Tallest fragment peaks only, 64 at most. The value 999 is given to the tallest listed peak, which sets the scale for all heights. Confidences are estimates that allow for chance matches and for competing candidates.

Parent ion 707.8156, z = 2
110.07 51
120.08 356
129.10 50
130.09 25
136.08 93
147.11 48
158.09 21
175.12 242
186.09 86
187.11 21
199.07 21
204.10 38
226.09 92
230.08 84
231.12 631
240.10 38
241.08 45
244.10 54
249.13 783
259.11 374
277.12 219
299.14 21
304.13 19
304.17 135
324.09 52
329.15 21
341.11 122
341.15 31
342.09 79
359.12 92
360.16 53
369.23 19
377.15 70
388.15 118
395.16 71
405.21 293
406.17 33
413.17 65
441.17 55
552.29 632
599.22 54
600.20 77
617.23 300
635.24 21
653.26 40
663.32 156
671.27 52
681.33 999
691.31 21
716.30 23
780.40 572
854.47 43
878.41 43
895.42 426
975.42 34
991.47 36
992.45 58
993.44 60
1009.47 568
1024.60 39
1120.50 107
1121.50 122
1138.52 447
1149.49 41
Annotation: 175.12 = y1 +R, 304.17 = y2 +E, 405.21 = y3 +T, 552.29 = y4 +F, 681.33 = y5 +E, 780.40 = y6 +V, 895.42 = y7 +D, 1009.47 = y8 +N, 1138.52 = y9 +E, 277.12 = b2 +EF, 406.17 = b3 +E, 635.24 = b5 +ND, 158.09 = y1-NH3, 663.32 = y5-H2O, 992.45 = y8-NH3, 1120.50 = y9-H2O, 1121.50 = y9-NH3, 259.11 = b2-H2O, 388.15 = b3-H2O, 617.23 = b5-H2O, 716.30 = b6-H2O, 249.13 = a2, 226.09 = int EN-H2O, 230.08 = int ND, 244.10 = int EN, 329.15 = int NDV, 341.11 = int END-H2O, 359.12 = int END, 120.08 = imm F
Call: EFENDVEFTER (very high)
Mods: none | Molecular formula: C61H87N15O24 | Bonds covered: 9 of 10 | Species: Homo sapiens | Residues the ladder does not order: E1-F2

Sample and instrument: Sample: Homo sapiens. Acquired with HCD fragmentation.